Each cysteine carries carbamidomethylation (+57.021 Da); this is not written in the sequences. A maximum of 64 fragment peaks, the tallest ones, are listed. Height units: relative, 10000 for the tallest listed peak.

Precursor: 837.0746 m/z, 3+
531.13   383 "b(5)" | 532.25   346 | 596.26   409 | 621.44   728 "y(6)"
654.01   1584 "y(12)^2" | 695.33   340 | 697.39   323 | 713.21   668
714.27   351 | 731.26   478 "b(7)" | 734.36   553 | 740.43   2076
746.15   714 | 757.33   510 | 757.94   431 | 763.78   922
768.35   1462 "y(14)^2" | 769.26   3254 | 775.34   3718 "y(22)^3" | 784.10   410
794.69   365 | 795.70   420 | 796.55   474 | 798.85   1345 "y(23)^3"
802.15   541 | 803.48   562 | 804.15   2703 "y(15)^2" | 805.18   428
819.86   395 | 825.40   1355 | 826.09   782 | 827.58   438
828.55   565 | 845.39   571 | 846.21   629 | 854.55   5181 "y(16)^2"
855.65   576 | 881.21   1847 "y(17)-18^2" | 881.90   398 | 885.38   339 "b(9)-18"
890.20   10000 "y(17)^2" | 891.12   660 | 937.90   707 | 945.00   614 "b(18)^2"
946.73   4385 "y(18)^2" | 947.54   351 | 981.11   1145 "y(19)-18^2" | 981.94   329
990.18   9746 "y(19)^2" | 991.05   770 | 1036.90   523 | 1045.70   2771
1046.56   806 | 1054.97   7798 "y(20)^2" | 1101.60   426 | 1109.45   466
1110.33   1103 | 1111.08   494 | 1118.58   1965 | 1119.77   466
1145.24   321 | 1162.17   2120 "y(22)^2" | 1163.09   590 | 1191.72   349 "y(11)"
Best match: DASQESLATANDDKTQNVTTSGKK (0.99)
Mods: none | Elemental formula: C100H169N31O44 | Precursor error: +3.2 ppm | Matched intensity: 63% | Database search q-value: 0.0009 | Neutral mass: 2508.202 Da | Order not fixed by the main ion series: S3-Q4, N11-D12, K14-V18, T19-K24

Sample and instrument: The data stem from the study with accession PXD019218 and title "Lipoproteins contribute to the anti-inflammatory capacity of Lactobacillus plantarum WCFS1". The analysed material came from Lactiplantibacillus plantarum WCFS1. Experimental condition: strain: WCFS1; material: culture supernatant proteins; medium: chemically defined medium; extract: TCA precipitation, SDS-PAGE gel slices; genotype: lgt deletion mutant; fraction: gel slice 5. Protease: trypsin. The peptide ions were fragmented by CID; the mass spectrometer was LTQ Orbitrap. Fragment tolerance: 0.5 m/z.